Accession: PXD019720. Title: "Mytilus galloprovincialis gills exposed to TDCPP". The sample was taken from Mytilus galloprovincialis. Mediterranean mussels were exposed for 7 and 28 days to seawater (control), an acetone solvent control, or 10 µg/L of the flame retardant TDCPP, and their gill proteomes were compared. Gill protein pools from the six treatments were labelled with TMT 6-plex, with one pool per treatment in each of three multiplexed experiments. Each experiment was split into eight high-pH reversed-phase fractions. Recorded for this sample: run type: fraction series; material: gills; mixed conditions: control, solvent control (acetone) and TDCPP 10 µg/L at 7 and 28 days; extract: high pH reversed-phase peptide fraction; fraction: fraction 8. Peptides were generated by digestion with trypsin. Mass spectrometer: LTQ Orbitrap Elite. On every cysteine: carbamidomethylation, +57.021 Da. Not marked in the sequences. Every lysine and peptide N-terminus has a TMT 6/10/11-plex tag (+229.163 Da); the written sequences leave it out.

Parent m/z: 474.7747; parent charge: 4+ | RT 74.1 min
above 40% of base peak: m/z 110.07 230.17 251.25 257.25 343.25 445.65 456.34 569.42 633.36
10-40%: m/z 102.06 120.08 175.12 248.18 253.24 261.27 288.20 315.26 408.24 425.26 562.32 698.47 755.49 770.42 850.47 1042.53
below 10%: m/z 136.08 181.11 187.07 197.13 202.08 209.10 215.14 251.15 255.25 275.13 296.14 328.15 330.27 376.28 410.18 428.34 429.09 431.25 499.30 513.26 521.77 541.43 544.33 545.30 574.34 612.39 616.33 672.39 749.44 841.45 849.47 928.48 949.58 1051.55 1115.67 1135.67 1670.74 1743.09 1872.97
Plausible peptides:
1) LLLEGVNSAHAHHLR (0.99)
PTMs: only the fixed ones
Chemical formula: C81[13C]4H139N26[15N]O22
Calculated mass: 1895.0693 Da
Error: +0.2 ppm
Intensity explained: 64%
Cleavages seen: 14 of 14
Taxon: Mytilus galloprovincialis
Measured neutral mass: 1895.070 Da
Residues whose order the peaks leave open: none
Matched peaks: 175.12 is y1 | 288.20 is y2 | 425.26 is y3 | 562.32 is y4 | 633.36 is y5 | 770.42 is y6 | 841.45 is y7 | 928.48 is y8 | 1042.53 is y9 | 521.77 is y9^2 | 343.25 is b1 | 456.34 is b2 | 569.42 is b3 | 698.47 is b4 | 755.49 is b5 | 408.24 is y3-NH3 | 545.30 is y4-NH3 | 616.33 is y5-NH3 | 513.26 is y9-NH3^2 | 315.26 is a1 | 428.34 is a2 | 541.43 is a3 | 181.11 is internal AH-CO | 187.07 is internal EG | 202.08 is internal NS | 209.10 is internal AH | 251.15 is internal HL | 275.13 is internal HH | 296.14 is internal SAH | 410.18 is internal NSAH | 102.06 is Imm-E | 110.07 is Imm-H | 230.17 is intact tag